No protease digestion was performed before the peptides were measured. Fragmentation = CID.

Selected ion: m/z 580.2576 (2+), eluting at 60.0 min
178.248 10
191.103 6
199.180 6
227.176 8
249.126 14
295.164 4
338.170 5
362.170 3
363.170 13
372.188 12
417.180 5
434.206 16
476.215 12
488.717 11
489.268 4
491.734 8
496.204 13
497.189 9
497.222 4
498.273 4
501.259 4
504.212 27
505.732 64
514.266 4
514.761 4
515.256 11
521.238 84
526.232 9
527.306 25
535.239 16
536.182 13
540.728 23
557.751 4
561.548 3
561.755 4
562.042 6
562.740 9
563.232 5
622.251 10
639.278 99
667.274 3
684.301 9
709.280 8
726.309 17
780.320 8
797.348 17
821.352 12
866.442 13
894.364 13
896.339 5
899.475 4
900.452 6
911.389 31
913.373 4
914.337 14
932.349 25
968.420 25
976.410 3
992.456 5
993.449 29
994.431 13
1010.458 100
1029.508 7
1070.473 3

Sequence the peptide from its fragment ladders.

The uncharged mass of the precursor at m/z 580.2576 (2+) is 1158.501 Da.

y series, read from the C-terminus, beginning at water plus a proton (19.018):
y2 249.126: +230.108 = possibly E + T, or M + V
y3 363.170: +114.044 = N
y4 434.206: +71.036 = A
y5 521.238: +87.032 = S
y6 684.301: +163.063 = Y
y8 913.373: +229.072 = possibly D + N
The gap from the last y ion to the whole peptide (MH+) is 246.13, which corresponds to possibly F + V

b series, read from the N-terminus, beginning at a proton (1.007):
b? 362.170: +361.163 = a stretch that the mass alone does not identify
b? 476.215: +114.045 = N
b? 639.278: +163.063 = Y
b? 726.309: +87.031 = S
b? 797.348: +71.039 = A
b? 911.389: +114.041 = N
b? 1010.458: +99.069 = V
What is left from the last b ion to MH+ less water: 131.04 = M

b 362.170 plus y 913.373 differs from the neutral mass plus two protons by 115.03 = D

Reading, N- to C-terminus: <246.13>DNYSANVM (unresolved stretches are given as masses).

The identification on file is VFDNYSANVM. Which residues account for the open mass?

The gap of 246.13 is VF, calculated 246.137.
Total: 1158.502 Da calculated, 1158.501 Da from the precursor.

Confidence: almost certain, 99%
Peak annotations:
* 249.126 = y2 +VM
* 363.170 = y3 +N
* 434.206 = y4 +A
* 521.238 = y5 +S
* 684.301 = y6 +Y
* 913.373 = y8 +DN
* 362.170 = b3 +VFD
* 476.215 = b4 +N
* 639.278 = b5 +Y
* 726.309 = b6 +S
* 797.348 = b7 +A
* 911.389 = b8 +N
* 1010.458 = b9 +V
* 417.180 = y4-NH3
* 504.212 = y5-NH3
* 667.274 = y6-NH3
* 896.339 = y8-NH3
* 622.251 = b5-NH3
* 709.280 = b6-NH3
* 780.320 = b7-NH3
* 894.364 = b8-NH3
* 992.456 = b9-H2O
* 372.188 = int. SANV